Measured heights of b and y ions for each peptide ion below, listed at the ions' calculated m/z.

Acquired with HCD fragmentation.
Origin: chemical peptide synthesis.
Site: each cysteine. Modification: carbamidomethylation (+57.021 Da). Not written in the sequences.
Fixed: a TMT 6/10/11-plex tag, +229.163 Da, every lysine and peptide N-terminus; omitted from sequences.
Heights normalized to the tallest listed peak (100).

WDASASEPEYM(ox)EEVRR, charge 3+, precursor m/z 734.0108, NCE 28
175.119(37) [y(1)]
215.648(33) [y(3) 2+]
280.169(21) [y(4) 2+]
331.220(3) [y(2)]
344.690(3) [y(5) 2+]
416.250(14) [b(1)]
418.208(2) [y(6) 2+]
430.288(5) [y(3)]
499.740(35) [y(7) 2+]
531.276(43) [b(2)]
559.331(4) [y(4)]
602.314(9) [b(3)]
612.788(100) [y(9) 2+]
677.309(2) [y(10) 2+]
688.374(5) [y(5)]
689.346(17) [b(4)]
720.825(2) [y(11) 2+]
760.383(21) [b(5)]
799.859(4) [y(13) 2+]
835.378(24) [y(14) 2+]
847.415(13) [b(6)]
892.891(9) [y(15) 2+]
976.457(54) [b(7)]
1013.457(12) [b(15) 2+]
1202.553(10) [b(9)]
1224.568(2) [y(9)]

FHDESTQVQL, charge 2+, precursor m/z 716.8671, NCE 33
132.102(5) [y(1)]
260.160(23) [y(2)]
359.229(7) [y(3)]
377.239(7) [b(1)]
423.203(30) [b(5) 2+]
473.727(28) [b(6) 2+]
514.298(12) [b(2)]
528.751(76) [y(9) 2+]
537.756(100) [b(7) 2+]
587.291(26) [b(8) 2+]
629.324(24) [b(3)]
651.320(5) [b(9) 2+]
758.367(24) [b(4)]
845.399(15) [b(5)]
946.447(21) [b(6)]
1056.496(9) [y(9)]
1074.505(39) [b(7)]
1173.574(21) [b(8)]

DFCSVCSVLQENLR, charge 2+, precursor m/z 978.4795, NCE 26
175.119(50) [y(1)]
288.203(11) [y(2)]
345.197(100) [b(1)]
402.246(47) [y(3)]
492.266(51) [b(2)]
531.289(22) [y(4)]
652.296(38) [b(3)]
659.347(32) [y(5)]
739.328(39) [b(4)]
772.431(45) [y(6)]
838.397(60) [b(5)]
871.500(23) [y(7)]
958.532(39) [y(8)]
998.427(46) [b(6)]
1085.459(28) [b(7)]
1118.562(83) [y(9)]
1184.528(48) [b(8)]
1217.631(28) [y(10)]
1297.612(43) [b(9)]
1304.663(38) [y(11)]
1425.670(28) [b(10)]
1464.693(37) [y(12)]
1554.713(35) [b(11)]
1611.762(62) [y(13)]
1781.840(16) [b(13)]

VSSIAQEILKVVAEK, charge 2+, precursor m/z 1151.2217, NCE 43
329.239(58) [b(1)]
376.276(51) [y(1)]
416.271(49) [b(2)]
503.303(100) [b(3)]
505.318(24) [y(2)]
576.355(40) [y(3)]
616.387(60) [b(4)]
622.921(2) [y(7) 2+]
675.424(31) [y(4)]
679.463(3) [y(8) 2+]
687.424(55) [b(5)]
743.984(2) [y(9) 2+]
764.479(27) [b(10) 2+]
774.492(23) [y(5)]
808.013(1) [y(10) 2+]
814.013(10) [b(11) 2+]
815.482(47) [b(6)]
843.532(2) [y(11) 2+]
863.548(6) [b(12) 2+]
899.066(2) [b(13) 2+]
944.525(91) [b(7)]
963.587(1) [b(14) 2+]
1057.609(44) [b(8)]
1131.750(15) [y(6)]
1170.693(25) [b(9)]
1244.834(12) [y(7)]
1357.918(5) [y(8)]
1486.961(4) [y(9)]
1527.951(16) [b(10)]
1615.019(2) [y(10)]
1627.019(5) [b(11)]
1686.057(3) [y(11)]
1726.088(2) [b(12)]
1797.125(1) [b(13)]
1926.168(1) [b(14)]

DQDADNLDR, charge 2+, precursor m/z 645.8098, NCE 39
175.119(100) [y(1)]
345.197(29) [b(1)]
473.256(13) [b(2)]
517.273(69) [y(4)]
588.283(51) [b(3)]
659.320(14) [b(4)]
703.337(35) [y(6)]
774.347(61) [b(5)]
818.364(8) [y(7)]
888.390(20) [b(6)]
946.422(14) [y(8)]
1116.501(18) [b(8)]